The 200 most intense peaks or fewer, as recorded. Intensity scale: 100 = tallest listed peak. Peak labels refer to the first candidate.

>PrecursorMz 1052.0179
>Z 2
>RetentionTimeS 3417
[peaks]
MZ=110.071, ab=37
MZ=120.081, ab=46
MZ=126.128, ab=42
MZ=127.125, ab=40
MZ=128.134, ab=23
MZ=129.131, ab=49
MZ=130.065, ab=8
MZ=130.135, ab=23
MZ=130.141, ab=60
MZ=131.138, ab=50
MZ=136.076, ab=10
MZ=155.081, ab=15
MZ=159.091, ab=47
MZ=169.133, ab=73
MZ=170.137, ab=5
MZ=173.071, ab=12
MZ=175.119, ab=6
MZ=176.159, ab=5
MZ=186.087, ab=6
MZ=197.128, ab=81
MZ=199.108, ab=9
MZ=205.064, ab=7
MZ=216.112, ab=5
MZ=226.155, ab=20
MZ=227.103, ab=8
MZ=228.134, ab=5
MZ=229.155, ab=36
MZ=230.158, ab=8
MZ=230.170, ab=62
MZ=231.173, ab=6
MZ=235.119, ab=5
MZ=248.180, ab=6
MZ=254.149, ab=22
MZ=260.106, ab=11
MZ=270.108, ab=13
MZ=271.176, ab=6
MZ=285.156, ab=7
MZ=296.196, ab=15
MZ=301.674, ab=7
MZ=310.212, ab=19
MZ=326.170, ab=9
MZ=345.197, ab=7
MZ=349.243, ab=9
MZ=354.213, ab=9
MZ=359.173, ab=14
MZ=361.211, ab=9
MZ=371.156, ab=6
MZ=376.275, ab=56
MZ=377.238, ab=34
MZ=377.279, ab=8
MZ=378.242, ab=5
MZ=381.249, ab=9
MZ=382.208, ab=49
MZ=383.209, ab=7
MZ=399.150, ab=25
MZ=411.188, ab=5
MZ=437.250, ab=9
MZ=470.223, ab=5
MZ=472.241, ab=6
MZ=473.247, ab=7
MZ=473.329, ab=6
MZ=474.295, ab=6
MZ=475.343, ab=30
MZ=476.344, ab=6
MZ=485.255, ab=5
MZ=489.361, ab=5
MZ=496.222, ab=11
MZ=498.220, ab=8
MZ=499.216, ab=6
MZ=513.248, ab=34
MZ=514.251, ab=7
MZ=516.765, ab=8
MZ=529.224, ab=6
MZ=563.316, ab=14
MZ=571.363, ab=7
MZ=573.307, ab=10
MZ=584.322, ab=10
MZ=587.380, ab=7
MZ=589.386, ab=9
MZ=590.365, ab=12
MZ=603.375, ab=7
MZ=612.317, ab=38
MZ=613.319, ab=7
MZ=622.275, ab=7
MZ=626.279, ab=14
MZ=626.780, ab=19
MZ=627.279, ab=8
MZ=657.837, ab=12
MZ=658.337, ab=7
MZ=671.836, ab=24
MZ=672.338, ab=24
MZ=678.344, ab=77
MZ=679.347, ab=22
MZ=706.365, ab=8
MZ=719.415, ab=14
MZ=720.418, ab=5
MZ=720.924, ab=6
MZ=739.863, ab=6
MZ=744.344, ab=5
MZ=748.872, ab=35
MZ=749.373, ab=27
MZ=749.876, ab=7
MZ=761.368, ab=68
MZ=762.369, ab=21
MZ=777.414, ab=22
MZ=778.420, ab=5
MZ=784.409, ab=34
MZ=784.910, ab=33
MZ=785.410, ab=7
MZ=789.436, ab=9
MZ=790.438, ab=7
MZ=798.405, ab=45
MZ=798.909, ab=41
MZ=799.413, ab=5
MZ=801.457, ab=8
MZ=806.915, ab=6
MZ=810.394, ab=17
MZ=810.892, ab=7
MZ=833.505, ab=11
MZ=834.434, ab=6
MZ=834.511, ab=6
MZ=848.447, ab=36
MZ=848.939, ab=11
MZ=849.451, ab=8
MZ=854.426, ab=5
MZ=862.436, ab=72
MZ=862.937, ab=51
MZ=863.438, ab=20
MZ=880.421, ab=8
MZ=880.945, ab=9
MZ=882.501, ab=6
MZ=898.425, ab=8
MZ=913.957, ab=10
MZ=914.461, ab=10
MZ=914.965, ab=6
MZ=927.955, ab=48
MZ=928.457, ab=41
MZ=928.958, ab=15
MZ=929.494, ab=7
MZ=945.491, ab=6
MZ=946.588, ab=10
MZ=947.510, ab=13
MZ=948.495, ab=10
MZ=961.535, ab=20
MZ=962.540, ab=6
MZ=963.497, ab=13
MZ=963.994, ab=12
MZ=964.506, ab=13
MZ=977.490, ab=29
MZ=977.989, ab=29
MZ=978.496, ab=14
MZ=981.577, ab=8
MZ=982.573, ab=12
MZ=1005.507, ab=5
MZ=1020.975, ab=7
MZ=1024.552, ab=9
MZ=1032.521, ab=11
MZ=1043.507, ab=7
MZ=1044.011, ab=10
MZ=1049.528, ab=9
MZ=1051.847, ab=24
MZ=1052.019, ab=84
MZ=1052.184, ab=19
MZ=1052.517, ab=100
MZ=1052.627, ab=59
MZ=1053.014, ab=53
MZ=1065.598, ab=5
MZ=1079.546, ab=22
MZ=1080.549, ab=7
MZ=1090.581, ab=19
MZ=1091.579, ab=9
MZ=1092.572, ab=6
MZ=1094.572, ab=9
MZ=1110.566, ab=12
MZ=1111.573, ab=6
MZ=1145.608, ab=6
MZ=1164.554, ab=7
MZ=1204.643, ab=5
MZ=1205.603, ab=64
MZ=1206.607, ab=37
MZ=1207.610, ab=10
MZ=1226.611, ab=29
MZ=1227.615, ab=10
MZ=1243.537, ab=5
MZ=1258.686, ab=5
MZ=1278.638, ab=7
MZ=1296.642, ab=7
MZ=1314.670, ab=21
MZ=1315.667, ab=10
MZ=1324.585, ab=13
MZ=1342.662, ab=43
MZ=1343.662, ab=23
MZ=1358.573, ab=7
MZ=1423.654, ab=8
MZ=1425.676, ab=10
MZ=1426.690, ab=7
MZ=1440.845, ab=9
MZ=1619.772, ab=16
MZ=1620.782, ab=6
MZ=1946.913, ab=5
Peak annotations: 110.071 immonium H; 120.081 immonium F; 126.128 reporter; 127.125 reporter; 128.134 reporter; 129.131 reporter; 130.135 reporter; 130.141 reporter; 131.138 reporter; 159.091 immonium W; 230.170 whole tag; 231.173 whole tag 13C; 254.149 internal PGV; 285.156 internal GVQ; 349.243 a1; 359.173 internal VQM; 377.238 b1; 378.242 b1 13C; 382.208 internal PGVQ; 383.209 internal PGVQ 13C; 498.220 y9-H2O^2; 513.248 internal PGVQM; 514.251 internal PGVQM 13C; 563.316 b2; 612.317 internal PGVQMV; 613.319 internal PGVQMV 13C; 671.836 b9^2; 672.338 b9^2 13C; 678.344 b3; 679.347 b3 13C; 739.863 b11-H2O^2; 744.344 y7-NH3; 748.872 b11^2; 749.373 b11^2 13C; 749.876 b11^2 13C2; 761.368 y7; 762.369 y7 13C; 777.414 b4; 778.420 b4 13C; 798.405 b12^2; 798.909 b12^2 13C; 799.413 b12^2 13C2; 848.447 b5; 849.451 b5 13C; 862.436 b13^2; 862.937 b13^2 13C; 863.438 b13^2 13C2; 898.425 y8; 927.955 b14^2; 928.457 b14^2 13C; 928.958 b14^2 13C2; 961.535 b6; 962.540 b6 13C; 977.490 b15^2; 977.989 b15^2 13C; 978.496 b15^2 13C2; 1043.507 prec-NH3^2; 1044.011 prec-NH3^2 13C; 1052.019 prec^2; 1052.517 prec^2 13C; 1053.014 prec^2 13C2; 1090.581 b7; 1091.579 b7 13C; 1092.572 b7 13C2; 1205.603 b8; 1206.607 b8 13C; 1207.610 b8 13C2; 1314.670 a9; 1315.667 a9 13C; 1342.662 b9; 1343.662 b9 13C; 1425.676 y13; 1426.690 y13 13C
Proposed sequence: (tmt)-FWDVALEDHPGVQMVM, very strong
Modified residues: a TMT 6/10/11-plex tag on the N-terminus
Formula: C93[13C]4H144N21[15N]O26S2
Theoretical neutral mass: 2102.0168 Da
Backbone bonds with an ion: 14 of 15
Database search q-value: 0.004
From protein: sulfate adenylyltransferase (sat, A0A6P1ZKR7)
Position in protein: 144-159
Termini: one end was not made by the enzyme
Order taken from the database: P10-G11

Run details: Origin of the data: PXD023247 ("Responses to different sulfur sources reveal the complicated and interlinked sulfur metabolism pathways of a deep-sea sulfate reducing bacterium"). Sample origin: Oceanidesulfovibrio marinus. Experimental condition: run type: fraction series; strain: CS1; material: cells. The proteins were cleaved with trypsin. Acquisition details: instrument Q Exactive Plus, fragmentation HCD.